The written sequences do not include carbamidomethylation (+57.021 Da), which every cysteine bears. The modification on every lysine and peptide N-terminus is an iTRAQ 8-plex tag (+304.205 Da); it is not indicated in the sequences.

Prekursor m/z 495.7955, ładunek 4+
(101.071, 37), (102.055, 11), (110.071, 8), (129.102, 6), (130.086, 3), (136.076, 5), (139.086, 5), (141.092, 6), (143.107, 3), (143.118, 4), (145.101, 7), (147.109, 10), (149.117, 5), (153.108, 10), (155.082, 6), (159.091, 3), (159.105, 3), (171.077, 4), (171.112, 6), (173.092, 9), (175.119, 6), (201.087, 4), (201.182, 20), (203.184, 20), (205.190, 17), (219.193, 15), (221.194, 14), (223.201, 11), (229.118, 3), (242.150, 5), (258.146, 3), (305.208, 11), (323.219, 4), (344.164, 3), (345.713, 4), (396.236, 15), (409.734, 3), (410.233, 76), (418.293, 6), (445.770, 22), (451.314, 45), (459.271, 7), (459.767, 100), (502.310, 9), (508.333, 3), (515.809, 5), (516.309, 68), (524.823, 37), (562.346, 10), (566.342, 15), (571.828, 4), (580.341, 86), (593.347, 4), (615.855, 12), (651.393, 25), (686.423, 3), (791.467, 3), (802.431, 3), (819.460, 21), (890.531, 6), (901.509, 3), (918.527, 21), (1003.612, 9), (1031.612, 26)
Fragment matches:
101.071	immonium Q
102.055	immonium E
143.118	int. AV-CO
171.112	int. AV
173.092	int. AE-CO
201.087	int. AE
229.118	int. EV
242.150	int. LQ
345.713	b3++
410.233	b4++
451.314	y1
459.767	b5++
516.309	b6++
562.346	y2-H2O
571.828	b7-NH3++
580.341	b7++
615.855	b8++
651.393	y3
791.467	a4
802.431	b4-NH3
819.460	b4
890.531	a5
901.509	b5-NH3
918.527	b5
1003.612	a6
1031.612	b6
Likeliest peptide: RTQEVLQAVAEK (very high)
Theoretical neutral mass: 1979.1625 Da; Precursor error: -4.8 ppm; Share of listed intensity explained: 64%; Neutral mass: 1979.153 Da

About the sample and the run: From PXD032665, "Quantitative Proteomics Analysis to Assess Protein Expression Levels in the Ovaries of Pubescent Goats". Taxon: Capra hircus. Sample details: strain: Anhui white goat; material: ovary; itraq mix: prepubertal and pubertal ovaries. The protease here was trypsin. Mass spectrometer: Q Exactive HF.